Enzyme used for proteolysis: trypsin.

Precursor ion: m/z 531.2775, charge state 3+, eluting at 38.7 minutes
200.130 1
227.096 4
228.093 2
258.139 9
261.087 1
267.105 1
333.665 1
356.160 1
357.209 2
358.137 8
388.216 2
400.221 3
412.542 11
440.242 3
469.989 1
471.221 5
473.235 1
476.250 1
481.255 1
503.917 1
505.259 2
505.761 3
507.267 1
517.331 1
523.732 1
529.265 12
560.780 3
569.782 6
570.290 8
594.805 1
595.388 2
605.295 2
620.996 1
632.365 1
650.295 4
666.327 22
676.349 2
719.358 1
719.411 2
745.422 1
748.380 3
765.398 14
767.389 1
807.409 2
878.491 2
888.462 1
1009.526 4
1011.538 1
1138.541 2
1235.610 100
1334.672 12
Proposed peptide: SAVVPEMLVHEGPAR
Confidence: 0.99
Alternatives: n/a
PTMs: none
Precursor error: -5.1 ppm
Intensity explained: 80%
Bond coverage: 9 of 14
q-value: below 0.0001
Neutral mass: 1590.811 Da
Residues whose order the peaks leave open: S1-V3, G12-R15
Annotated peaks:
* 400.22 = y(4)
* 529.27 = y(5)
* 666.33 = y(6)
* 333.67 = y(6) 2+
* 765.40 = y(7)
* 878.49 = y(8)
* 1009.53 = y(9)
* 505.26 = y(9) 2+
* 1138.54 = y(10)
* 569.78 = y(10) 2+
* 1235.61 = y(11)
* 1334.67 = y(12)
* 258.14 = b(3)
* 357.21 = b(4)
* 748.38 = y(7)-NH3
* 560.78 = y(10)-H2O 2+
* 261.09 = int(EM)
* 267.11 = int(HE)
* 358.14 = int(PEM)
* 471.22 = int(PEML)
* 473.24 = int(EMLV)
* 481.26 = int(MLVH)
* 570.29 = int(PEMLV)